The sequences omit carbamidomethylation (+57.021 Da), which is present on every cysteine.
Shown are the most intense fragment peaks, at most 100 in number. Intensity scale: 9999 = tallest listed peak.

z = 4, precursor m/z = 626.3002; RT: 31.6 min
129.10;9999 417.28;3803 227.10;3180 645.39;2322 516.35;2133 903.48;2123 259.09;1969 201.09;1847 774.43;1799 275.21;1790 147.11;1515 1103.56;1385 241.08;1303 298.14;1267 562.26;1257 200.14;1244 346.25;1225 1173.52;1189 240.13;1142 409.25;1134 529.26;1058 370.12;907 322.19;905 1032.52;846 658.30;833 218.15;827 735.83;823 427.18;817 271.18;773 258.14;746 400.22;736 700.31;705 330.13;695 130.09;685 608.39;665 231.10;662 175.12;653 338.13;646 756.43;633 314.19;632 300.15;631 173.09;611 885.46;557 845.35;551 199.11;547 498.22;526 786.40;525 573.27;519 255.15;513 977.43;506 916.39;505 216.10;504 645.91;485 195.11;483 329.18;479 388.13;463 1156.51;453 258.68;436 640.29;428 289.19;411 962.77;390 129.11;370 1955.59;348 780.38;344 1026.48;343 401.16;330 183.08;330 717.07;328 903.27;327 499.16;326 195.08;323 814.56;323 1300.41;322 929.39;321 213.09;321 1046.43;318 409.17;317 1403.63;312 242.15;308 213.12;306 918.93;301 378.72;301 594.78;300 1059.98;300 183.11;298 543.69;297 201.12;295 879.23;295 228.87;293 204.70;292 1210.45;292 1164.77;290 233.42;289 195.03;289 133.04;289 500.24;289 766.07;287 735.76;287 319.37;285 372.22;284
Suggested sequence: KEAAEEKEEEPEAEEEEVAAKK
Confidence: secure, 99%
Modified residues: none
Elemental formula: C104H168N26O45
Calculated mass: 2501.1657 Da
Mass error: +2.4 ppm
Source protein: Neurofilament medium polypeptide (NEFM, P07197)
Precursor neutral mass: 2501.172 Da
Fragment annotation: 129.10 [y1-H2O] | 130.09 [y1-NH3] | 147.11 [y1] | 240.13 [b2-H2O] | 242.15 [int VAA] | 258.14 [b2] | 258.68 [y5(2+)] | 271.18 [int AAK] | 275.21 [y2] | 298.14 [int PEA] | 300.15 [int EVA] | 314.19 [y6-H2O(2+)] | 329.18 [b3] | 330.13 [int AEE] | 346.25 [y3] | 370.12 [int EEE-H2O] | 372.22 [a4] | 378.72 [y7-H2O(2+)] | 388.13 [int EEE] | 400.22 [b4] | 401.16 [int EAAE] | 417.28 [y4] | 427.18 [int EPEA] | 516.35 [y5] | 529.26 [b5] | 640.29 [b6-H2O] | 645.39 [y6] | 658.30 [b6] | 700.31 [b12(2+)] | 735.83 [b13(2+)] | 756.43 [y7-H2O] | 774.43 [y7] | 786.40 [b7] | 885.46 [y8-H2O] | 903.48 [y8] | 929.39 [b16(2+)] | 1026.48 [b9-H2O] | 1032.52 [y9] | 1103.56 [y10] | 1156.51 [b10-NH3] | 1173.52 [b10]

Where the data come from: Species sampled: Homo sapiens. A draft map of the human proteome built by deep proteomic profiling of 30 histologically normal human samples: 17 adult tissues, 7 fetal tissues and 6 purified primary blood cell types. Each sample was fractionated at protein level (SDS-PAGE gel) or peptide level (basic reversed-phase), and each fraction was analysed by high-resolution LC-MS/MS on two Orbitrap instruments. Recorded for this sample: clinical group: histologically normal; time: adult; material: frontal cortex; extract: SDS-PAGE gel protein fractionation; method: gel fractionation, LTQ Orbitrap Elite; fraction: 05. The proteins were cleaved with trypsin. Fragmented using HCD.